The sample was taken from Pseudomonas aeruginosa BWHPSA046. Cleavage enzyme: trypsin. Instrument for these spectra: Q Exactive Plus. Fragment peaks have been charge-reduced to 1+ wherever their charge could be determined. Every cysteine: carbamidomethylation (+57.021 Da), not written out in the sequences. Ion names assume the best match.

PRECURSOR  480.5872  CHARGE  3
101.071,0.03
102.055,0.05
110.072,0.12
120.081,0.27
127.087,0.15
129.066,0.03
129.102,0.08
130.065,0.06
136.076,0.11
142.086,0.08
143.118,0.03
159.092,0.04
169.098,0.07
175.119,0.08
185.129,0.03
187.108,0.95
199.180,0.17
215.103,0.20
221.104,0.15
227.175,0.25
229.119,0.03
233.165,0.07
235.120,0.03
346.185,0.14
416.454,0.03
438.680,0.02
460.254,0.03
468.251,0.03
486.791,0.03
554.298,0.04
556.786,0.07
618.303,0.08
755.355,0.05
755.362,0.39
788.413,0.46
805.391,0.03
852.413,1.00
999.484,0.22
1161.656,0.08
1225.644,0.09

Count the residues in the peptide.
It has 12 residues.

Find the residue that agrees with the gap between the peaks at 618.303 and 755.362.
Peak-to-peak difference 137.059; matches histidine (H), residue mass 137.059.

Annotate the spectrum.
618.303 (y5), 755.362 (y6), 852.413 (y7), 999.484 (y8), 556.786 (y9(2+)), 1225.644 (y10), 215.103 (b2), 788.413 (y7-CH4SO), 1161.656 (y10-CH4SO), 554.298 (b9-H2O(2+)), 187.108 (a2), 199.180 (internal-IL-CO), 227.175 (internal-IL), 235.120 (internal-PH), 101.071 (imm(Q)), 110.072 (imm(H)), 120.081 (imm(F))

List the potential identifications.
* DVILFPHM[+15.9949]RPQA - 98%

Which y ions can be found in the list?
y5, y6, y7, y8, y9 and y10.

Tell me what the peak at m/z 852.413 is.
m/z 852.413: y7, the last 7 residues (PHMRPQA), charge 1+.